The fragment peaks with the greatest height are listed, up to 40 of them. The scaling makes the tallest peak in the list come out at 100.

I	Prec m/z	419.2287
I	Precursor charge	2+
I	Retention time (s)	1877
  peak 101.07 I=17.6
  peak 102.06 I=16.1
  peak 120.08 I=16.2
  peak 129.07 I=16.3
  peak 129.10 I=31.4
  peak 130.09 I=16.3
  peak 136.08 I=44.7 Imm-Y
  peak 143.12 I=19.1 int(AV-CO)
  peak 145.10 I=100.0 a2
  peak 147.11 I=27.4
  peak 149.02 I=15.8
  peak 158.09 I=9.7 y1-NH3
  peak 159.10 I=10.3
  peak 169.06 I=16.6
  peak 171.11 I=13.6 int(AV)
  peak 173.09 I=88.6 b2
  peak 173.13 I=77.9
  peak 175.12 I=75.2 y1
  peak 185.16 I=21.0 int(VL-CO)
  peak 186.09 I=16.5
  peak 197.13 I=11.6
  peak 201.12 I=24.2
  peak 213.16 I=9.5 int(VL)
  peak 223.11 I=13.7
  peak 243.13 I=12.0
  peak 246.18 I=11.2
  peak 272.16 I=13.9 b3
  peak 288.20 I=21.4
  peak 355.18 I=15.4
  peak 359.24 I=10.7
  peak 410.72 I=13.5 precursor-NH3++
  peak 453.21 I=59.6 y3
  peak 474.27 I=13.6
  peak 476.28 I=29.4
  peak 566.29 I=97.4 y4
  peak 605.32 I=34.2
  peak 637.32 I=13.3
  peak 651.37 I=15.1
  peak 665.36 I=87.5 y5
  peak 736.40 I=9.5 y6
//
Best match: TAVLYDR, firm, 99%
Mass error: +4.3 ppm
Cleavages seen: 5 of 6
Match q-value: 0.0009
Protein's organism: Marchantia polymorpha
Observed mass: 836.443 Da

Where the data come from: Derived from Marchantia polymorpha. Recorded for this sample: run type: fraction series; material: thallus with rhizoids; pooled conditions: Tak-1, Tak-2, Mpfer-1, Mpmri-1; extract: strong cation exchange fractionation; fraction: SCX fraction 6. Cleaved with trypsin. Acquisition: HCD on Q Exactive Plus.